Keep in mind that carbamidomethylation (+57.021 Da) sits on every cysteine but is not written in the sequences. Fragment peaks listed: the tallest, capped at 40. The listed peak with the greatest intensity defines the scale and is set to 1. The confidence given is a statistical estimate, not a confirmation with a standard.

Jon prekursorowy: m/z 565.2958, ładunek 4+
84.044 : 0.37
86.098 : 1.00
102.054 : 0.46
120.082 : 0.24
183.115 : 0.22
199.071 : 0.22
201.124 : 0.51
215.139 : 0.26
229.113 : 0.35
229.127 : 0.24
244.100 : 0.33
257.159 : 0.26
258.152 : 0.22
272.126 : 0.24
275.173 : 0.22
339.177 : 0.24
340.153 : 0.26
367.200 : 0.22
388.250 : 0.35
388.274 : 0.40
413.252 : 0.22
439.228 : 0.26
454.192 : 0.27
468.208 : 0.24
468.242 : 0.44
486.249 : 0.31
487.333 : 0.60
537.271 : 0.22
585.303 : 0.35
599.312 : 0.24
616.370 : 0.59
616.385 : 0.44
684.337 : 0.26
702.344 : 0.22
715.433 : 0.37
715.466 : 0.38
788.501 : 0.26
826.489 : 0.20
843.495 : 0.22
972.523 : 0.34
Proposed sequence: EAALTSEEVGADLEQVEVLQK (confidence 99%)
Modifications: none; Precursor mass error: +9.5 ppm; Taxon: Homo sapiens; Residues the ladder does not order: E1-A3, L4-T5, S6-E7, E8-L13, Q20-K21
Labelled peaks: 86.098 = L/I immonium; 487.333 = y4; 616.370 = y5; 102.054 = a1; 468.242 = b5-H2O; 84.044 = E-H2O immonium; 715.433 = y6; 388.250 = y3; 972.523 = y8; 486.249 = b5; 215.139 = int LT; 272.126 = b3; 367.200 = b4-H2O; 413.252 = y7-H2O++; 275.173 = y2; 843.495 = y7; 702.344 = b7

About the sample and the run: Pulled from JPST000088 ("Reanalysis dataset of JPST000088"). Source organism: Homo sapiens. Proteins were digested with trypsin. These spectra were measured on TripleTOF 5600.